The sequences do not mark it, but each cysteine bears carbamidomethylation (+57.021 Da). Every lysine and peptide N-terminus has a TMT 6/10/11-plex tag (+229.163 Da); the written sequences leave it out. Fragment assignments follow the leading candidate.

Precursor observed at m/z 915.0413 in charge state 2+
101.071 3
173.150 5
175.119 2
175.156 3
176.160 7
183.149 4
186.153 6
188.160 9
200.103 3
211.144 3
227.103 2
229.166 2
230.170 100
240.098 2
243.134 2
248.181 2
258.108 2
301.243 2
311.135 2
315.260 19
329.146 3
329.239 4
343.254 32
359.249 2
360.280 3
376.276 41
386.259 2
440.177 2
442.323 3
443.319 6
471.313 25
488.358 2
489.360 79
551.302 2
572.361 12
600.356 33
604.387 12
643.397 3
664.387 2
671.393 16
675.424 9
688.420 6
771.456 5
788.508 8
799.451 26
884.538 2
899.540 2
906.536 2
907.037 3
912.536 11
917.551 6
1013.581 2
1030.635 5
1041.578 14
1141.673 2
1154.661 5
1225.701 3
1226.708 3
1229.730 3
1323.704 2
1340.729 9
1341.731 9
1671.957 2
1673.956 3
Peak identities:
376.28,y1 +K
489.36,y2 +I
604.39,y3 +D
675.42,y4 +A
788.51,y5 +L
917.55,y6 +E
1030.64,y7 +L
1229.73,y9 +AQ
343.25,b1 +L
471.31,b2 +Q
600.36,b3 +E
671.39,b4 +A
799.45,b5 +Q
912.54,b6 +L
1041.58,b7 +E
1154.66,b8 +L
1225.70,b9 +A
1340.73,b10 +D
359.25,y1-NH3
899.54,y6-H2O
1141.67,y8-NH3
1323.70,b10-NH3
315.26,a1
443.32,a2
572.36,a3
643.40,a4
771.46,a5
884.54,a6
1013.58,a7
906.54,prec-NH3 2+
200.10,int AQ
240.10,int QE-H2O
243.13,int LE
258.11,int QE
311.14,int QEA-H2O
329.15,int QEA
101.07,imm(Q)
230.17,intact tag
907.04,prec-NH3 2+ isotope
1226.71,b9 isotope
1341.73,b10 isotope
Leading candidate: LQEAQLELADIK
P(correct): 99%
Mods: only the fixed ones
Chemical formula: C76[13C]8H143N17[15N]2O25
Share of listed intensity explained: 87%
Bond coverage: 11 of 11
Protein's organism: Mus musculus
Residues whose order the peaks leave open: none

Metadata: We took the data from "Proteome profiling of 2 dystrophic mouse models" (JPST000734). Derived from Mus musculus. Conditions of this sample: strain: C57BL/6 background; material: tibialis anterior muscle; health: mixed: healthy and Duchenne muscular dystrophy models; time: 16 weeks of age; multiplexed genotypes: wild type, mdx, mdx52 (3 mice each); fraction: IEF fraction 30. The enzyme used for digestion was trypsin. Fragmentation was carried out by HCD, with Q Exactive as the instrument.